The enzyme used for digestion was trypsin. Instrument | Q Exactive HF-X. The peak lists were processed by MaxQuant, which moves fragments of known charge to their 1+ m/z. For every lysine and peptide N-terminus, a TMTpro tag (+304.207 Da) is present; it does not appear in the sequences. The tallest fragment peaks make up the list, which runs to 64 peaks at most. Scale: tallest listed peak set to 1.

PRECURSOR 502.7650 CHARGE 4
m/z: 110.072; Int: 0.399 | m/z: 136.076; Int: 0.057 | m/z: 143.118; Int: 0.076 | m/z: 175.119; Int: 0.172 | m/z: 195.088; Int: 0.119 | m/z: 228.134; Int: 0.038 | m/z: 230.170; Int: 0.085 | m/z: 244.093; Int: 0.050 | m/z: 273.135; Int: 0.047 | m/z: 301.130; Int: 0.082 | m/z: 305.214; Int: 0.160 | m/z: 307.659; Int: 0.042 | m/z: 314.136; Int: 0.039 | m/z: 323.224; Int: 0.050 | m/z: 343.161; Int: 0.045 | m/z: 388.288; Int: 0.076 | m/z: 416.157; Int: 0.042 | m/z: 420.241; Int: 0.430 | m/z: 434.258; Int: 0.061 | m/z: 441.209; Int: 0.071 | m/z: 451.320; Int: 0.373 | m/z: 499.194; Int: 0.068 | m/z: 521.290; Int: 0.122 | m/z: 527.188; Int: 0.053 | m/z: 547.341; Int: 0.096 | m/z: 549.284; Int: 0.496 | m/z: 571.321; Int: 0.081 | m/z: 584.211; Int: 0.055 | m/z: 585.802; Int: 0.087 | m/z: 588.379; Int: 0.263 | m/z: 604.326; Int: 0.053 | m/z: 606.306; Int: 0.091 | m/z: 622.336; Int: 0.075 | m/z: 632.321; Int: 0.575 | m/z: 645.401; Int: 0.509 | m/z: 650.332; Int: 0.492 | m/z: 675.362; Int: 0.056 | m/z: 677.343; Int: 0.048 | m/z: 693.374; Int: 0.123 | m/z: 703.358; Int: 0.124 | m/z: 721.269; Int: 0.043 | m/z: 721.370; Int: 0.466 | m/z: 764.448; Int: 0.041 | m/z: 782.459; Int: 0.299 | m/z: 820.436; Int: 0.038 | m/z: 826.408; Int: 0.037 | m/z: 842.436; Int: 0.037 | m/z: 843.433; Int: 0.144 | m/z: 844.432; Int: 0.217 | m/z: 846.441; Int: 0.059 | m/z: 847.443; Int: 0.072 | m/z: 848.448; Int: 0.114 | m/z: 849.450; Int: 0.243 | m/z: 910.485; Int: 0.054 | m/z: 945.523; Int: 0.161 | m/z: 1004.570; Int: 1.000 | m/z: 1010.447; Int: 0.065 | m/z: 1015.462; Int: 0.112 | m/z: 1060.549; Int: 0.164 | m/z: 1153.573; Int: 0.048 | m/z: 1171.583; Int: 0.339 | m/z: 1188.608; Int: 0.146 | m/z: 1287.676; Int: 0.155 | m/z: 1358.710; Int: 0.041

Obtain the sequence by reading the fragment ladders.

A precursor at m/z 502.7650 with charge 4+ means a neutral mass of 2007.031 Da.

y ions in order from the C-terminus, measured from water plus a proton (19.018):
y1 451.320: +432.302 = K(+304.21)
y2 588.379: +137.059 = H
y3 645.401: +57.022 = G
y4 782.459: +137.058 = H
y5 945.523: +163.064 = Y
y6 1060.549: +115.026 = D
y7 1188.608: +128.059 = Q
y8 1287.676: +99.068 = V
y9 1358.710: +71.034 = A
What remains between the final y ion and the whole peptide (MH+)? 649.33 = a gap that this step does not resolve

We read the b series from the N-terminus, starting from a proton (1.007):
b1 420.241: +419.234 = D with the terminal +304.21
b2 549.284: +129.043 = E
b3 650.332: +101.048 = T
b4 721.370: +71.038 = A
b5 820.436: +99.066 = V

Answer: the peptide is DETAVQDYHGHK, with calculated mass 2007.031 Da.

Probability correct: 99%
Matched peaks: 110.072 is imm. H, 136.076 is imm. Y, 195.088 is int. HG, 228.134 is int. VQ, 244.093 is int. QD, 273.135 is int. YH-CO, 301.130 is int. YH, 305.214 is tag ion, 343.161 is int. VQD, 416.157 is int. DYH, 420.241 is b1, 451.320 is y1, 521.290 is a2, 549.284 is b2, 585.802 is y7-H2O++, 588.379 is y2, 622.336 is a3, 632.321 is b3-H2O, 645.401 is y3, 650.332 is b3, 693.374 is a4, 703.358 is b4-H2O, 721.370 is b4, 764.448 is y4-H2O, 782.459 is y4, 820.436 is b5, 945.523 is y5, 1060.549 is y6, 1171.583 is y7-NH3, 1188.608 is y7, 1287.676 is y8, 1358.710 is y9